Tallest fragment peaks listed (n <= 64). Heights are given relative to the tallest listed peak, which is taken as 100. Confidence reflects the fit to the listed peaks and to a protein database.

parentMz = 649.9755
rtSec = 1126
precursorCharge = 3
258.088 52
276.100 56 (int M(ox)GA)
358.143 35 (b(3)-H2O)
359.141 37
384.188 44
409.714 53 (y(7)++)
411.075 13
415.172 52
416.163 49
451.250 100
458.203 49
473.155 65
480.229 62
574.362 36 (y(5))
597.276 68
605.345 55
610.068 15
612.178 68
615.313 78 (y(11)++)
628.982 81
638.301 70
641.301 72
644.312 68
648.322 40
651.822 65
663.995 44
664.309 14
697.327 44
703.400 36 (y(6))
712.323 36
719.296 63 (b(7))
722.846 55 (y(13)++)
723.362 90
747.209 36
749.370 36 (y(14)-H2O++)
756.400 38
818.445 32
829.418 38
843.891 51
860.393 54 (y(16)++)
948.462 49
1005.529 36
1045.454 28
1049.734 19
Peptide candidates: {"EVM(ox)GATNPENADEGTIRK": "90%"}
Mods: oxidation on M3
Mass error: +2.2 ppm
Matched intensity: 23%
Cleavages seen: 6 of 17
Source protein: Nucleoside diphosphate kinase (ndk, B8GW43)
Residues: 87-104
Residues the ladder does not order: E1-V2, M3-A5, T6-N7, P8-A11, G14-K18

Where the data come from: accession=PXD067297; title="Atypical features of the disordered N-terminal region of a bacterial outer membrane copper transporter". The sample under study is from Caulobacter vibrioides NA1000. The sample: strain: NA1000; medium: PYE. Enzyme used for proteolysis: trypsin. MS instrument: timsTOF Pro.